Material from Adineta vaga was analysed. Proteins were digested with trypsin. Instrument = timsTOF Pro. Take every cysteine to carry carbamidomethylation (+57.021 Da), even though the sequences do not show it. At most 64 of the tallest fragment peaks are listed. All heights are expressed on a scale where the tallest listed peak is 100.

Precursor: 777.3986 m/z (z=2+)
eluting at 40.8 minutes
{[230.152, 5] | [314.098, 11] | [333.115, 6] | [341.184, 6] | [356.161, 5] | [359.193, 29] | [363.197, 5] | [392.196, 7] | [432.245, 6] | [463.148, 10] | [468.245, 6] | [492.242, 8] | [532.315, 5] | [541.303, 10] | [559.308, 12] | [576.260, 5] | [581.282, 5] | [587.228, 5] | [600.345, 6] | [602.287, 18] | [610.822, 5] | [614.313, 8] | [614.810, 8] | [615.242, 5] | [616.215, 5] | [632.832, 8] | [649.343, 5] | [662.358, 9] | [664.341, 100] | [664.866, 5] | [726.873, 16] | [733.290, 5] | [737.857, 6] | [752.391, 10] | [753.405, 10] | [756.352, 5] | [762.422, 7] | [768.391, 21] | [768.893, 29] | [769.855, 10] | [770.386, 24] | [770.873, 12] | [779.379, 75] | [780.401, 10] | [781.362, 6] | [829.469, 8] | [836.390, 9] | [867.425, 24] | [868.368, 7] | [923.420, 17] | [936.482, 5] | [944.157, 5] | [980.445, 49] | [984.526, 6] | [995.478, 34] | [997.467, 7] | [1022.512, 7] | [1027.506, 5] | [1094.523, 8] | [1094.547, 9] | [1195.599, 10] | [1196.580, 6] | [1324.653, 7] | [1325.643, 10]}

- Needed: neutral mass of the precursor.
  Evaluating 2 × (m/z − 1.00728) gives 1552.783 Da.

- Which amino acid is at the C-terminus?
  Arginine, symbol R.

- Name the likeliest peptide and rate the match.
  TKETVQDFIESTR, 99%

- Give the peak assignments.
  230.152  b(2)
341.184  b(3)-H2O
359.193  b(3)
363.197  y(3)
492.242  y(4)
541.303  b(5)-H2O
559.308  b(5)
726.873  y(12)²⁺
752.391  y(6)
768.391  parent-H2O²⁺
768.893  parent-NH3²⁺
867.425  y(7)
995.478  y(8)
1094.547  y(9)
1195.599  y(10)
1324.653  y(11)